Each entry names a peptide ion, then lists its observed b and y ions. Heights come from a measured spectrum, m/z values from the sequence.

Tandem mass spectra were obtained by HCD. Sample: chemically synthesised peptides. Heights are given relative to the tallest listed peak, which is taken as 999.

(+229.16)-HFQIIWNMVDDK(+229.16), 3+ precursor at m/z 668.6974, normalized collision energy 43
(184.12,10) = b1(2+)
(257.65,40) = b2(2+)
(321.68,999) = b3(2+)
(367.23,549) = b1
(376.28,859) = y1
(378.22,290) = b4(2+)
(434.77,30) = b5(2+)
(491.30,400) = y2
(514.30,460) = b2
(527.81,40) = b6(2+)
(584.83,60) = b7(2+)
(606.33,519) = y3
(642.36,879) = b3
(705.40,210) = y4
(755.44,400) = b4
(836.44,60) = y5
(868.52,170) = b5
(950.48,40) = y6

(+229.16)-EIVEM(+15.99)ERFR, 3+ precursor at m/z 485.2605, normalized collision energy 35
(175.12,450) = y1
(239.65,280) = y3(2+)
(304.17,190) = y4(2+)
(322.19,160) = y2
(359.21,430) = b1
(377.69,80) = y5(2+)
(442.21,10) = y6(2+)
(472.30,999) = b2
(478.29,40) = y3
(548.28,30) = y8(2+)
(566.80,30) = b7(2+)
(571.37,450) = b3
(607.33,10) = y4
(640.33,20) = b8(2+)
(700.41,220) = b4

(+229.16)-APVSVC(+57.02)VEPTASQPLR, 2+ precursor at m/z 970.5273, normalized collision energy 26
(175.12,40) = y1
(301.21,999) = b1
(385.26,100) = y3
(497.33,130) = b3
(513.31,30) = y4
(584.36,90) = b4
(683.43,230) = b5
(820.43,679) = y15(2+)
(843.46,40) = b6
(869.48,529) = y8
(942.53,130) = b7
(998.53,180) = y9
(1071.57,350) = b8
(1097.59,40) = y10
(1257.63,250) = y11
(1356.69,50) = y12
(1443.73,150) = y13
(1555.80,120) = b13
(1639.85,769) = y15

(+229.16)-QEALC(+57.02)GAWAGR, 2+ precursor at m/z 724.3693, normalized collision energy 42
(175.12,999) = y1
(232.14,270) = y2
(303.18,290) = y3
(358.23,909) = b1
(487.27,969) = b2
(489.26,180) = y4
(558.31,949) = b3
(560.29,110) = y5
(617.32,180) = y6
(671.39,420) = b4
(777.35,110) = y7
(831.42,170) = b5
(888.44,370) = b6
(890.43,120) = y8
(959.48,230) = b7
(961.47,240) = y9
(1090.51,80) = y10
(1145.56,10) = b8

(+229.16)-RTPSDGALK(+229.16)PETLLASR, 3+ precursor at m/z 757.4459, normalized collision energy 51
(175.12,999) = y1
(262.15,70) = y2
(333.19,70) = y3
(386.27,410) = b1
(393.72,120) = b5(2+)
(395.23,50) = y7(2+)
(422.23,70) = b6(2+)
(443.75,70) = y8(2+)
(446.27,70) = y4
(487.32,90) = b2
(514.29,40) = b8(2+)
(559.36,60) = y5
(584.37,130) = b3
(660.40,130) = y6
(671.40,60) = b4
(714.44,90) = y11(2+)
(786.43,350) = b5
(789.45,40) = y7
(843.45,50) = b6
(886.50,210) = y8
(914.49,60) = b7
(1027.57,110) = b8

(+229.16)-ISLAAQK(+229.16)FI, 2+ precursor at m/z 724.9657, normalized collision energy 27
(343.25,719) = b1
(430.29,180) = b2
(543.37,240) = b3
(585.88,729) = b7(2+)
(614.41,270) = b4
(636.43,130) = y3
(659.42,999) = b8(2+)
(685.44,180) = b5
(764.49,180) = y4
(813.50,110) = b6
(835.52,190) = y5
(906.56,210) = y6
(1019.65,90) = y7
(1106.68,450) = y8

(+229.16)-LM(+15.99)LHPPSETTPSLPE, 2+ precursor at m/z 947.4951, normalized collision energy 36
(148.06,20) = y1
(245.11,999) = y2
(343.25,60) = b1
(358.20,60) = y3
(490.29,70) = b2
(511.29,40) = b7(2+)
(542.28,40) = y5
(575.81,120) = b8(2+)
(603.37,130) = b3
(626.33,70) = b9(2+)
(676.86,120) = b10(2+)
(725.38,10) = b11(2+)
(740.43,500) = b4
(768.90,80) = b12(2+)
(825.44,10) = b13(2+)
(837.49,20) = b5
(1150.61,10) = b8
(1154.56,10) = y11